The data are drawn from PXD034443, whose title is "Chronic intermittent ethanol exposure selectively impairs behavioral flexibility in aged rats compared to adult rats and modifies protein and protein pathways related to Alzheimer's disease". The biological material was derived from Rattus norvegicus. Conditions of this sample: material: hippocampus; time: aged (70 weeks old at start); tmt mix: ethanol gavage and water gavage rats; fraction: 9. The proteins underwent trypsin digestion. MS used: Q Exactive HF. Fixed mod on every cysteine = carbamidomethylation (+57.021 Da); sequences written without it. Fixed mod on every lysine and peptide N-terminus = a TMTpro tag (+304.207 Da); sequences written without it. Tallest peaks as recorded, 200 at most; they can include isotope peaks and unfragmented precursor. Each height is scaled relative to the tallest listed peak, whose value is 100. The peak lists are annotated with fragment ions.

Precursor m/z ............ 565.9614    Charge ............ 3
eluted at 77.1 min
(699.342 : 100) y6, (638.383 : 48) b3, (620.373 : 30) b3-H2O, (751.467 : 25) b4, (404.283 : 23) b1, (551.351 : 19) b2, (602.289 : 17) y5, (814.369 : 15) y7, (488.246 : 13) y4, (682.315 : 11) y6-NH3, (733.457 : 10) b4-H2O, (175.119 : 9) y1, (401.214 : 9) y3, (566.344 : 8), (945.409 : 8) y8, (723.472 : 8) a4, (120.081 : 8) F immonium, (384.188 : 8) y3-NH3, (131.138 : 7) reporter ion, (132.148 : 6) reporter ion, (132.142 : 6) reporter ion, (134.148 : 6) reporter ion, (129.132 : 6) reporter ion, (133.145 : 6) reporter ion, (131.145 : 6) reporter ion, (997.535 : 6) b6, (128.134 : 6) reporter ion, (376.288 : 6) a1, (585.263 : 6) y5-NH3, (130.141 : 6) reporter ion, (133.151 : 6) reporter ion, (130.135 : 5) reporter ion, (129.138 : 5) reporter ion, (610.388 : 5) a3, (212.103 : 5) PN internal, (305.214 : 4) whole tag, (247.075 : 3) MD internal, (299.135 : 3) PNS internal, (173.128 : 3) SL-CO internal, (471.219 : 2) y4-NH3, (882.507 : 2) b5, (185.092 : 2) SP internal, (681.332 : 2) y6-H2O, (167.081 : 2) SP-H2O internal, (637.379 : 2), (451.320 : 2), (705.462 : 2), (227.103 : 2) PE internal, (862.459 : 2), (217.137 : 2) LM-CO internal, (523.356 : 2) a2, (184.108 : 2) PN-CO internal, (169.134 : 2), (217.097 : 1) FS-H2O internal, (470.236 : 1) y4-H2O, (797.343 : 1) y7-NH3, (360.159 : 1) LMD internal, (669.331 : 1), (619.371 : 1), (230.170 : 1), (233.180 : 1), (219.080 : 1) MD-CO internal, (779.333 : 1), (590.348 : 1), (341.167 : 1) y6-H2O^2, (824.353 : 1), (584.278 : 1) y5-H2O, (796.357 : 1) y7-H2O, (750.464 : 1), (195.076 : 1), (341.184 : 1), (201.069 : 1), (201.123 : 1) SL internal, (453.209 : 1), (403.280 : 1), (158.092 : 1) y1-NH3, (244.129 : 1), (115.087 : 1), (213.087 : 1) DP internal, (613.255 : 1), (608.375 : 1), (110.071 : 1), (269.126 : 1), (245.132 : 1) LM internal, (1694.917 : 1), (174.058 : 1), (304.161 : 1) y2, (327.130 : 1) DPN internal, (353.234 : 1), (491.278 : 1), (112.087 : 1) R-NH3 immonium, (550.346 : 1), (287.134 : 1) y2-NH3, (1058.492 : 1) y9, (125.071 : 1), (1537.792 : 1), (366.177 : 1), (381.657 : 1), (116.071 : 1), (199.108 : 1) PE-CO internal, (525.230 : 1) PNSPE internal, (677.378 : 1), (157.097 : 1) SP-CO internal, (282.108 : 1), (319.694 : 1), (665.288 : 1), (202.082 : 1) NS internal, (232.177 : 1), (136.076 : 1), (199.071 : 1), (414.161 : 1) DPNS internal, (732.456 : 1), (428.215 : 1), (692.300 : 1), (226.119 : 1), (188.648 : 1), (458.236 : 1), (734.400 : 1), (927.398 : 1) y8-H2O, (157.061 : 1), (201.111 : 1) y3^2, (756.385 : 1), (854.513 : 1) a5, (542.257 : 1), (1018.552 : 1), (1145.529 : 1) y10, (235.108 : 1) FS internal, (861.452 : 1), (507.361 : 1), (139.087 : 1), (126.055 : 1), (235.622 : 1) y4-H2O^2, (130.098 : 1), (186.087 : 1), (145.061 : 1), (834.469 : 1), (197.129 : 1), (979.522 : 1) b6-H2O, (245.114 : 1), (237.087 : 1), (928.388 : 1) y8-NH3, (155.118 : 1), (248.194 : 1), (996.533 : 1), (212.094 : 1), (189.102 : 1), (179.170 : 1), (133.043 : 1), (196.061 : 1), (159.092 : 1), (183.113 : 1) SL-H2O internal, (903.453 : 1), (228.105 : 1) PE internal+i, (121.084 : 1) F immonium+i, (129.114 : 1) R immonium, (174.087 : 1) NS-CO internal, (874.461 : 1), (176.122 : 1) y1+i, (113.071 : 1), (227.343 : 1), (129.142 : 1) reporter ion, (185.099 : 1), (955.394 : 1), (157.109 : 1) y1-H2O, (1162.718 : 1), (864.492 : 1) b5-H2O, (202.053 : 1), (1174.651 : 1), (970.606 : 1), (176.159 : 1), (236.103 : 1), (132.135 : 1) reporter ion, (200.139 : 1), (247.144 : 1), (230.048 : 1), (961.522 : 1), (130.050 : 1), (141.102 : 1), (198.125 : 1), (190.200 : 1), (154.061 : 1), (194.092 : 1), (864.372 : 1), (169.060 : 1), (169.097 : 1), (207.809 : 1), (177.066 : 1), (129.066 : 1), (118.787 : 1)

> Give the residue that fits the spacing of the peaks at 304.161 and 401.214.
A residue mass of 97.053, that of proline (P), matches the observed gap of 97.053.

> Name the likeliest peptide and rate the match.
VFSLMDPNSPER
Reliability: near certain, 99%

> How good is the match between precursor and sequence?
Calc. m/z 565.9614, error +0.1 ppm.